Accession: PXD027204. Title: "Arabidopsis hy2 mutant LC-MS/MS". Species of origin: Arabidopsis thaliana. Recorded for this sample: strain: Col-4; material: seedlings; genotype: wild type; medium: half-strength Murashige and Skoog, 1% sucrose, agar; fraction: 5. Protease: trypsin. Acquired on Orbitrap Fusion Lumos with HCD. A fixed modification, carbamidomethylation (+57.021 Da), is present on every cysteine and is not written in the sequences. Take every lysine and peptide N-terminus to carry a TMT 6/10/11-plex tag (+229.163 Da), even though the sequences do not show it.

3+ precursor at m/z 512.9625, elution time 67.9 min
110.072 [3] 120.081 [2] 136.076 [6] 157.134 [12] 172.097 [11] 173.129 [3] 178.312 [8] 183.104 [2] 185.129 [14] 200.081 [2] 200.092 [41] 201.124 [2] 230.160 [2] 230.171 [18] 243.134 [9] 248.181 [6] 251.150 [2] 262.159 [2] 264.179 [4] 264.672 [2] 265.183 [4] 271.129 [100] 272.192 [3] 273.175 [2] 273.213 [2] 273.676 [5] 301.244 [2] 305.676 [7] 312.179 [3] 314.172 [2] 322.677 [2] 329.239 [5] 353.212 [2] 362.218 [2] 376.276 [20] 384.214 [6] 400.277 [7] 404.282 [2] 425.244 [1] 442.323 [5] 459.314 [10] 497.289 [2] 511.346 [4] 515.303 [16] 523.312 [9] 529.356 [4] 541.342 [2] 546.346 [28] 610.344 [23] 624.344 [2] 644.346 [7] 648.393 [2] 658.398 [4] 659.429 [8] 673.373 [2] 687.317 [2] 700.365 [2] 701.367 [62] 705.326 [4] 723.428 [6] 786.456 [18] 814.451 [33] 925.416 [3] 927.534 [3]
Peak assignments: 376.276 [y1], 523.312 [y2], 262.159 [y2^2], 610.344 [y3], 305.676 [y3^2], 723.428 [y4], 362.218 [y4^2], 400.277 [b2], 515.303 [b3], 644.346 [b4], 701.367 [b5], 814.451 [b6], 927.534 [b7], 459.314 [y2-CH4SO], 230.160 [y2-CH4SO^2], 546.346 [y3-CH4SO], 273.676 [y3-CH4SO^2], 659.429 [y4-CH4SO], 353.212 [y4-H2O^2], 497.289 [b3-H2O], 673.373 [a5], 786.456 [a6], 230.171 [intact tag]
Best candidate: GLDEGILSM[Oxidation]K
Estimated confidence: 99%
Calculated monoisotopic mass: 1535.8635 Da
Precursor error: +1.4 ppm
Bond coverage: 8 of 9
Measured neutral mass: 1535.866 Da
Residues whose order the peaks leave open: G1-L2